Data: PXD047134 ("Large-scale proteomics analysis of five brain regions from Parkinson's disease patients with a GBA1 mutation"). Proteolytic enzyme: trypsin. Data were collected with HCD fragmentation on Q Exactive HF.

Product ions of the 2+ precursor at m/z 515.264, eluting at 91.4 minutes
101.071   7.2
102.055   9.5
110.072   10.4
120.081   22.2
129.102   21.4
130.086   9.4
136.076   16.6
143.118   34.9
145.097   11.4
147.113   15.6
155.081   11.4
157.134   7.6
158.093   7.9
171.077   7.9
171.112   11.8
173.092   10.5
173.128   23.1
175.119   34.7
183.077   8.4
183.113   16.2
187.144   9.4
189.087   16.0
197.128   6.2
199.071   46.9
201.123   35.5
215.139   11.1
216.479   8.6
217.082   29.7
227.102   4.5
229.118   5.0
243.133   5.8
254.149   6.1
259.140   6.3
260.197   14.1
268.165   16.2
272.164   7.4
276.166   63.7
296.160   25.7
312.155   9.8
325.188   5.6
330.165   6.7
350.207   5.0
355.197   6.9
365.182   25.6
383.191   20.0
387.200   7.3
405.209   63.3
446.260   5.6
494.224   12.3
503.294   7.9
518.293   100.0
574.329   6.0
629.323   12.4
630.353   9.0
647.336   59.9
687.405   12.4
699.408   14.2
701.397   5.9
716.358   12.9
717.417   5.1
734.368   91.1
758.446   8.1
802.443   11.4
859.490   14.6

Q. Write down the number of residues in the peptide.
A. It has 9 residues.

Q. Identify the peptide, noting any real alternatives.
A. {"[Gln->pyro-Glu]-QALSEIETR": 0.99}

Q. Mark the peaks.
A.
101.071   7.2 Imm-Q
102.055   9.5 Imm-E
110.072   10.4 ?
120.081   22.2 ?
129.102   21.4 ?
130.086   9.4 ?
136.076   16.6 ?
143.118   34.9 ?
145.097   11.4 ?
147.113   15.6 ?
155.081   11.4 a2
157.134   7.6 ?
158.093   7.9 y1-NH3
171.077   7.9 ?
171.112   11.8 ?
173.092   10.5 ?
173.128   23.1 int(LS-CO)
175.119   34.7 y1
183.077   8.4 b2
183.113   16.2 int(LS-H2O)
187.144   9.4 ?
189.087   16.0 int(SE-CO)
197.128   6.2 ?
199.071   46.9 int(SE-H2O)
201.123   35.5 int(LS)
215.139   11.1 int(EI-CO)
216.479   8.6 ?
217.082   29.7 int(SE)
227.102   4.5 ?
229.118   5.0 ?
243.133   5.8 int(EI)
254.149   6.1 ?
259.140   6.3 y2-NH3
260.197   14.1 ?
268.165   16.2 a3
272.164   7.4 ?
276.166   63.7 y2
296.160   25.7 b3
312.155   9.8 int(LSE-H2O)
325.188   5.6 ?
330.165   6.7 int(LSE)
350.207   5.0 ?
355.197   6.9 a4
365.182   25.6 b4-H2O
383.191   20.0 b4
387.200   7.3 y3-H2O
405.209   63.3 y3
446.260   5.6 ?
494.224   12.3 b5-H2O
503.294   7.9 ?
518.293   100.0 y4
574.329   6.0 ?
629.323   12.4 y5-H2O
630.353   9.0 ?
647.336   59.9 y5
687.405   12.4 ?
699.408   14.2 ?
701.397   5.9 ?
716.358   12.9 y6-H2O
717.417   5.1 ?
734.368   91.1 y6
758.446   8.1 ?
802.443   11.4 ?
859.490   14.6 ?